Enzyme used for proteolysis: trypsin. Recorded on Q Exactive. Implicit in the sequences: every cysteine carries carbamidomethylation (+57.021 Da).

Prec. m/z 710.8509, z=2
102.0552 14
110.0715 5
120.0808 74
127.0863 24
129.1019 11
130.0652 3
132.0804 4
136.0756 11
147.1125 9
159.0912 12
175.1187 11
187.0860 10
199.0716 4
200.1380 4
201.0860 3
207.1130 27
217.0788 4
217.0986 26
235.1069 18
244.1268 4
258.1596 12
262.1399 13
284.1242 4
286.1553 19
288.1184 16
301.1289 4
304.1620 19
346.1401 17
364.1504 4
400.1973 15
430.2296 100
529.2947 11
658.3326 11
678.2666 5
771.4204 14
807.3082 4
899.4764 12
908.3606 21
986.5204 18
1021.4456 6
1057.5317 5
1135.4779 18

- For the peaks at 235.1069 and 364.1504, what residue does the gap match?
  The spacing of 129.0435 matches glutamate (E), whose residue mass is 129.0426.

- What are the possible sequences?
  FSEASGAIEVPADK
Match confidence: 99%

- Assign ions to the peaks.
  y1 +K: 147.1125
y2 +D: 262.1399
y4 +PA: 430.2296
y5 +V: 529.2947
y6 +E: 658.3326
y7 +I: 771.4204
y9 +GA: 899.4764
y10 +S: 986.5204
y11 +A: 1057.5317
b2 +FS: 235.1069
b3 +E: 364.1504
y1-H2O: 129.1019
y2-H2O: 244.1268
b2-H2O: 217.0986
b3-H2O: 346.1401
a2: 207.1130
internal EA: 201.0860
internal PAD: 284.1242
internal SEA: 288.1184
immonium E: 102.0552
immonium F: 120.0808

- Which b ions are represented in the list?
  b2 and b3.

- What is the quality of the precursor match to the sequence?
  The theoretical value, m/z 710.8514, yields a relative error of -0.7 ppm.

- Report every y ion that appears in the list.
  y1, y2, y4, y5, y6, y7, y9, y10 and y11.

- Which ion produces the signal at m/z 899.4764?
  The peak at m/z 899.4764 comes from y9, that is, the last 9 residues (GAIEVPADK), charge 1+.